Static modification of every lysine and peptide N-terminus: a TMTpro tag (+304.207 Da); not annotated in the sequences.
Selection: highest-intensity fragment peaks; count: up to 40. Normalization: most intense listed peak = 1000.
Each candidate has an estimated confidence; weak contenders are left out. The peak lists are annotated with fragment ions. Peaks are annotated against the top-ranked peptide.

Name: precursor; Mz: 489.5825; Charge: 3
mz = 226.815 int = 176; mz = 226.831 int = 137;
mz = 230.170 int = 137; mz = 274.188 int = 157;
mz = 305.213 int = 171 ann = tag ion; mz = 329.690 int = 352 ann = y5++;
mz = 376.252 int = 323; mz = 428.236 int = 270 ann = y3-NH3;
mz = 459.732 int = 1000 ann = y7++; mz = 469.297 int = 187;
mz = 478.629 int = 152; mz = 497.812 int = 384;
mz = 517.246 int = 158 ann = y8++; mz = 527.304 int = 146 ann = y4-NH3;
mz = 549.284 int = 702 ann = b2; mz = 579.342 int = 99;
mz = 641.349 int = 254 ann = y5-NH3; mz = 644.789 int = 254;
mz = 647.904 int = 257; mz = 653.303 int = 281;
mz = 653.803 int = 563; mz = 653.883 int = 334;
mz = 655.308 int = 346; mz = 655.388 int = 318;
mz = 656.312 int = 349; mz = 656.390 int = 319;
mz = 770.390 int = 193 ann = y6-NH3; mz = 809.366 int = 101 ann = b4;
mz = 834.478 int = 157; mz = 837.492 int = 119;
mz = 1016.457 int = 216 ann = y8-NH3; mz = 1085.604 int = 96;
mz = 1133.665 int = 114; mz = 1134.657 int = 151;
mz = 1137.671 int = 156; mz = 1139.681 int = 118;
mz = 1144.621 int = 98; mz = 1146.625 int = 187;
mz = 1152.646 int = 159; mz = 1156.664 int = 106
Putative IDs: {"EDMENVNRR": "90%"}
Formula: C52[13C]7H100N18[15N]2O21S; Mass error: -0.8 ppm; Bond coverage: 3 of 8; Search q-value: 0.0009; From protein: histidine kinase (Bd1657, Q6MMH4); Location: 198-206; Organism: Bdellovibrio bacteriovorus; Measured neutral mass: 1465.726 Da; Residues the ladder does not order: M3-E4, N5-R9

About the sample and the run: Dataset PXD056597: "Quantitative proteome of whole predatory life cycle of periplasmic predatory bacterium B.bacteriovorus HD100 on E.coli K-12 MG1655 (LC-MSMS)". The sample derives from Bdellovibrio bacteriovorus HD100. Recorded for this sample: strain: HD100 and K-12 MG1655; material: cell pellet; genotype: wild type; medium: Ca/HEPES buffer. Peptides were produced with trypsin as the protease. Run on Orbitrap Fusion Lumos.